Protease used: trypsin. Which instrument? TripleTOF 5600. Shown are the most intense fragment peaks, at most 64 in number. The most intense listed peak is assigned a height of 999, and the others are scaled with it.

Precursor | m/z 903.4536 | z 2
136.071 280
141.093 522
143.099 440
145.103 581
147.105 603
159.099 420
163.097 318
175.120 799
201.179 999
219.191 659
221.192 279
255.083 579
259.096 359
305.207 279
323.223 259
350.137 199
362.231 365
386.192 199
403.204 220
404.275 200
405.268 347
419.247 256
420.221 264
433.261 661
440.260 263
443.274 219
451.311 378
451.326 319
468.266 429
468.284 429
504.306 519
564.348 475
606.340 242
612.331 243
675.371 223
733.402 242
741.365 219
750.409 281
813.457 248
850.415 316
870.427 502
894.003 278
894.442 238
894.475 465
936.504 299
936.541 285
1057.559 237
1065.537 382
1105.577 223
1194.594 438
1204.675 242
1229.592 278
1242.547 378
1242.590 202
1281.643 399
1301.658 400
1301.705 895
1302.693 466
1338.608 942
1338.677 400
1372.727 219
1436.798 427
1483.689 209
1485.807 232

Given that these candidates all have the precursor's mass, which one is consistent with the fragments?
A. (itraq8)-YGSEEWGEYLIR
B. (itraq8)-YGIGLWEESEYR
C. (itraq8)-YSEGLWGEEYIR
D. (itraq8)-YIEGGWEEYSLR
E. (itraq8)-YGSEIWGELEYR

Best fit: A

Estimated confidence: 0.99
Peak annotations: 175.120 -> y1 | 350.137 -> int GEY | 468.284 -> b1 | 564.348 -> y4 | 612.331 -> b3 | 675.371 -> y5-H2O | 733.402 -> y6-NH3 | 741.365 -> b4 | 750.409 -> y6 | 870.427 -> b5 | 894.442 -> prec-H2O++ | 936.504 -> y7 | 1065.537 -> y8 | 1194.594 -> y9 | 1242.547 -> b8 | 1338.608 -> y11